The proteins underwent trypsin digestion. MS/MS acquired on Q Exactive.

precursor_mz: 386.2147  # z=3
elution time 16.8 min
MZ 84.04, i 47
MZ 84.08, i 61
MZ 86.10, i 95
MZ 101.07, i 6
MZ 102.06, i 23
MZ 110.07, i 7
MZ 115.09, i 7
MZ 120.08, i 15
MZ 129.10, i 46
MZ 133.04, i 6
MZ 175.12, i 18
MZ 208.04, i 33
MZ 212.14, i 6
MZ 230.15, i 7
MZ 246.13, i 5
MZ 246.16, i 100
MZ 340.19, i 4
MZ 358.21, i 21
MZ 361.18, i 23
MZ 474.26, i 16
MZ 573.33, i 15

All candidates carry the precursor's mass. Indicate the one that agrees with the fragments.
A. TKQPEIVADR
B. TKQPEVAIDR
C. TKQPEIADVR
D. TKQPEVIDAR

The answer is D. Compare the matched b and y ions: 5 for A, 5 for B, 4 for C and 7 for D.

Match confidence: confident, 99%
Assigned peaks: 84.04 imm E-H2O, 84.08 imm K-NH3, 86.10 imm L/I, 101.07 imm Q, 102.06 imm E, 175.12 y1, 212.14 b2-H2O, 230.15 b2, 246.16 y2, 340.19 b3-H2O, 358.21 b3, 361.18 y3, 474.26 y4, 573.33 y5